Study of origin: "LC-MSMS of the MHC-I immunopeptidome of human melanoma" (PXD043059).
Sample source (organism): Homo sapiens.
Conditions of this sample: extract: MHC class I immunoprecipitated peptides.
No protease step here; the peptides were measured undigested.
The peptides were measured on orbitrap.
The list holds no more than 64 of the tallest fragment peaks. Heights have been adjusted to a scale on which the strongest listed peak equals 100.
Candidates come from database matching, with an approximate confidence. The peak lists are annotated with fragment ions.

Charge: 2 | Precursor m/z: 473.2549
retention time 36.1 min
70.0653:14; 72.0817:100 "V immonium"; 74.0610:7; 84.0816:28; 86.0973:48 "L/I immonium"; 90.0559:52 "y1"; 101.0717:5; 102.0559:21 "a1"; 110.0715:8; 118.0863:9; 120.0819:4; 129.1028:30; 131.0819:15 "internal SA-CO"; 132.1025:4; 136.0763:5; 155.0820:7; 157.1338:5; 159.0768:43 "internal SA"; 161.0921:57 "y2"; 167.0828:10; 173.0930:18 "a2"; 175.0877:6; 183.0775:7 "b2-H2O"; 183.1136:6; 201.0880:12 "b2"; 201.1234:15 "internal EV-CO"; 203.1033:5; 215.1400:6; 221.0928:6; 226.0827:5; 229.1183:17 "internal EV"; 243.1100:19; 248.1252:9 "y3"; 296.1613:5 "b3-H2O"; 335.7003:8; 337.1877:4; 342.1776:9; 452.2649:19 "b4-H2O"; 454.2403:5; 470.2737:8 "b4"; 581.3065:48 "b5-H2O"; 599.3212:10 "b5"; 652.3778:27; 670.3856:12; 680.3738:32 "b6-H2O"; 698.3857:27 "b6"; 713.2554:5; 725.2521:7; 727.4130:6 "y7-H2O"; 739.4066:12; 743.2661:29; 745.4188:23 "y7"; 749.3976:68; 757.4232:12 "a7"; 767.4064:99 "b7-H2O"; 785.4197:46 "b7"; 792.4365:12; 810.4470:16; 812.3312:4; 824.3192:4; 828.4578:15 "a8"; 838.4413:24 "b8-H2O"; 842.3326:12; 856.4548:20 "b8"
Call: EALREVSAA
Match probability: 99%
Modified residues: none
Monoisotopic mass: 944.4927 Da
Error: +2.7 ppm
Intensity explained: 66%
Bonds covered: 6 of 8
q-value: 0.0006